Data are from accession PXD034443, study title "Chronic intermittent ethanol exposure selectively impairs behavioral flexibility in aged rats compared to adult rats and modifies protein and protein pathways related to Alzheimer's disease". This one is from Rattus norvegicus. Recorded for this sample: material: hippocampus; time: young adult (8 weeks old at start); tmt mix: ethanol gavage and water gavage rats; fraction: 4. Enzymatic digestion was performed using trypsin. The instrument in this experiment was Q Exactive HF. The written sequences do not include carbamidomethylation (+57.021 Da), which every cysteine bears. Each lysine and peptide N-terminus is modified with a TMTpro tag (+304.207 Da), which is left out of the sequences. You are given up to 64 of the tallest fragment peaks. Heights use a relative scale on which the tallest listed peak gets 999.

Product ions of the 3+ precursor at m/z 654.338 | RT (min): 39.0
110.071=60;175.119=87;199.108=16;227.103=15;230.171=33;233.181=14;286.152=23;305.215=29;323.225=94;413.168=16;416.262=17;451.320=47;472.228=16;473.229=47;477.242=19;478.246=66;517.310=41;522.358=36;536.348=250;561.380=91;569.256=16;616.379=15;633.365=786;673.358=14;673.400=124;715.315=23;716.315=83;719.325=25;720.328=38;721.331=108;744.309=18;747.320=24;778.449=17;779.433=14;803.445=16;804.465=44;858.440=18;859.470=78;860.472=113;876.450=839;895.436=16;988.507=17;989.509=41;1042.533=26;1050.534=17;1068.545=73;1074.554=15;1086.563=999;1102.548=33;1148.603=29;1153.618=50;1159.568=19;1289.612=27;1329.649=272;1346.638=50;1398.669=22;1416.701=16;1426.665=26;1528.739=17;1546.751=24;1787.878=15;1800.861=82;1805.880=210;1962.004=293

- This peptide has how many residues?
  Length: 16 residues.

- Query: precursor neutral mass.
  The value is 1959.992 Da, the product of (m/z − 1.00728) and 3.

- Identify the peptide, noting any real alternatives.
    RGDGADPEGEGVTLQR (near certain)

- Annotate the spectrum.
  175.119 (y1); 286.152 (y2-NH3); 305.215 (tag ion); 413.168 (ADPE internal); 416.262 (y3); 478.246 (b7-H2O^2); 517.310 (y4); 569.256 (PEGEGV internal); 616.379 (y5); 633.365 (b3); 673.358 (b4-NH3); 673.400 (y6); 858.440 (b6-H2O); 859.470 (y8); 876.450 (b6); 988.507 (y9); 1074.554 (a8); 1102.548 (b8); 1159.568 (b9)